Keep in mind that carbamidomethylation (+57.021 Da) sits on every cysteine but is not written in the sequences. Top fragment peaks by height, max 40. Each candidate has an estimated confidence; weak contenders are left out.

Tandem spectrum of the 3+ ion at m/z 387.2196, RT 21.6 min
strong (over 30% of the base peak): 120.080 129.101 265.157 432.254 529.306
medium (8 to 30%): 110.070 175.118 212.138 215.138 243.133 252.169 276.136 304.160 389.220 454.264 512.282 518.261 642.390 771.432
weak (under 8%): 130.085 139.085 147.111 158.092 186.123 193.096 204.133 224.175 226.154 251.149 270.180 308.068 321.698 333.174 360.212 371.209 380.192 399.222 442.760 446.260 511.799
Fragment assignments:
y4: 529.306
y4++: 265.157
y3: 432.254
y1: 175.118
b4: 518.261
y2: 304.160
internal LE: 243.133
y6: 771.432
internal LE-CO: 215.138
b4-CH4SO: 454.264
y5: 642.390
b3: 389.220
b2: 276.136
b2-CH4SO: 212.138
y4-NH3: 512.282
y7++: 442.760
internal PK: 226.154
y5++: 321.698
b3-H2O: 371.209
y1-NH3: 158.092
Candidates: {"M(+15.99)KLEIPKER": "99%"}
PTMs: oxidation on M1
Calculated mass: 1158.6431 Da
Mass error: -5.3 ppm
Matched intensity: 66%
Bonds covered: 7 of 8
Order not fixed by the main ion series: M1-K2

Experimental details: The analysed material came from Flavobacterium johnsoniae UW101. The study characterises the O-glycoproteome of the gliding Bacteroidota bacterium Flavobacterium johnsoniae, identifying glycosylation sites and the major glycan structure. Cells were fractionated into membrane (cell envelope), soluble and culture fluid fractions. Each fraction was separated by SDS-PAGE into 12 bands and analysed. The protease here was trypsin. The instrument used was Orbitrap Fusion Lumos.